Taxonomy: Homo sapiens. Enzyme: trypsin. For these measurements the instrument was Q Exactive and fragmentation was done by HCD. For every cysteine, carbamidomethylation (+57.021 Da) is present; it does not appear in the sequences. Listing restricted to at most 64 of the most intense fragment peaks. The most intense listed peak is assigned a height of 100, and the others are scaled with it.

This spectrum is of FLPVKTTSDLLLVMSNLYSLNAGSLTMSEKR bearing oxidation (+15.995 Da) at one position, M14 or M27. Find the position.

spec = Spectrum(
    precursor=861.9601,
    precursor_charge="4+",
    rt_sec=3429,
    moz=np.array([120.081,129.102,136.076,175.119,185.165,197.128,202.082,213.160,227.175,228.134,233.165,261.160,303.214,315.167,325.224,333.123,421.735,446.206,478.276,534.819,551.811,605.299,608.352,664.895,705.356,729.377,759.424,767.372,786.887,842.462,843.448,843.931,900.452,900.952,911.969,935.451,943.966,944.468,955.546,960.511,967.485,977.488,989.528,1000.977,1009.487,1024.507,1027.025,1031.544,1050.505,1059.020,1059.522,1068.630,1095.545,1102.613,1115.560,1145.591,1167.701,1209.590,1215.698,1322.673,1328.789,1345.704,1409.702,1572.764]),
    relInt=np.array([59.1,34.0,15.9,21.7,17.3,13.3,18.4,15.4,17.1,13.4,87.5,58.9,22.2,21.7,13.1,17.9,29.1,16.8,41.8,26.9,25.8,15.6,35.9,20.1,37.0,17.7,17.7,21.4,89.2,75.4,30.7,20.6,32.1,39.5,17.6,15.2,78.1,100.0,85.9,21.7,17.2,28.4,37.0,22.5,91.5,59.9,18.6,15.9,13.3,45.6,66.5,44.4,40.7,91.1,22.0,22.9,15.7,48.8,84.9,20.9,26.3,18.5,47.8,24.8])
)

Modification site M27, peptide FLPVKTTSDLLLVMSNLYSLNAGSLTM[Oxidation]SEKR. It is M27, and not M14, that fits y14 2+ at 786.887, y17 2+ at 943.966 and y9 at 1024.507.

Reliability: 99%
Ions assigned:
* 175.119 = y1
* 303.214 = y2
* 767.372 = y6
* 967.485 = y8
* 1024.507 = y9
* 1095.545 = y10
* 1209.590 = y11
* 605.299 = y11 2+
* 1322.673 = y12
* 1409.702 = y13
* 705.356 = y13 2+
* 1572.764 = y14
* 786.887 = y14 2+
* 900.452 = y16 2+
* 943.966 = y17 2+
* 1009.487 = y18 2+
* 1059.020 = y19 2+
* 1115.560 = y20 2+
* 261.160 = b2
* 989.528 = b9
* 1102.613 = b10
* 551.811 = b10 2+
* 1215.698 = b11
* 608.352 = b11 2+
* 1328.789 = b12
* 664.895 = b12 2+
* 960.511 = y9-CH4SO
* 1031.544 = y10-CH4SO
* 1145.591 = y11-CH4SO
* 1345.704 = y13-CH4SO
* 911.969 = y17-CH4SO 2+
* 935.451 = y17-NH3 2+
* 977.488 = y18-CH4SO 2+
* 1000.977 = y18-NH3 2+
* 1027.025 = y19-CH4SO 2+
* 1050.505 = y19-NH3 2+
* 233.165 = a2
* 185.165 = internal LV-CO
* 197.128 = internal PV
* 202.082 = internal SN
* 213.160 = internal LV
* 227.175 = internal LL
* 228.134 = internal NL
* 315.167 = internal SNL
* 325.224 = internal PVK
* 333.123 = internal MSN
* 446.206 = internal MSNL
* 120.081 = imm. F
* 136.076 = imm. Y
* 900.952 = y16 2+ iso1
* 944.468 = y17 2+ iso1
* 1059.522 = y19 2+ iso1